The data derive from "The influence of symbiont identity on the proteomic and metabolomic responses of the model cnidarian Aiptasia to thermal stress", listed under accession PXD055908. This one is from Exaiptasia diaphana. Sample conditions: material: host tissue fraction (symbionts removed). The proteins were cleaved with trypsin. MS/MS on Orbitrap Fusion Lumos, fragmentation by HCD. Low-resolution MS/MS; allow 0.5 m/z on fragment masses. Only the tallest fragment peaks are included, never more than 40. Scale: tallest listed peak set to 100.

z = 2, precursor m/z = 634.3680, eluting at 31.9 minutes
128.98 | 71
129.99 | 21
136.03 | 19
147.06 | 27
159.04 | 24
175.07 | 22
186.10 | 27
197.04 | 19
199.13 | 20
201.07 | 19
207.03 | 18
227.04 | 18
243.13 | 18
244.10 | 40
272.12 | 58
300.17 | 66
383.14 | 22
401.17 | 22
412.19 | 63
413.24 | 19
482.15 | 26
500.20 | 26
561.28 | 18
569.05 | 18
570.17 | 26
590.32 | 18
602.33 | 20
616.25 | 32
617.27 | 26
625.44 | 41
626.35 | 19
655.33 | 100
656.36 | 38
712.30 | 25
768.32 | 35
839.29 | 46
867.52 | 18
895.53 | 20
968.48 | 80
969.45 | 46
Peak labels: y1 +K = 147.06; y2 +P = 244.10; y6 = 655.33; y7 +I = 768.32; y8 +V = 867.52; y9 +T = 968.48; b2 +LE(+57.02) = 300.17; b3 +T = 401.17; b4 +V = 500.20; b7 +IPE = 839.29; b10 2+ +GKP = 561.28; y1-H2O = 128.98; y2-NH3 = 227.04; y4-NH3 = 412.19; b3-H2O = 383.14; b4-H2O = 482.15; a2 = 272.12; parent-H2O 2+ = 625.44; y4-NH3 isotope = 413.24; y6 isotope = 656.36; y9 isotope = 969.45
Putative IDs: {"LE(+57.02)TVIPEGKPK": "40%", "(+57.02)-LETVIPEGKPK": "30%"}
These differ only in where the modification sits.
Observed mass: 1266.721 Da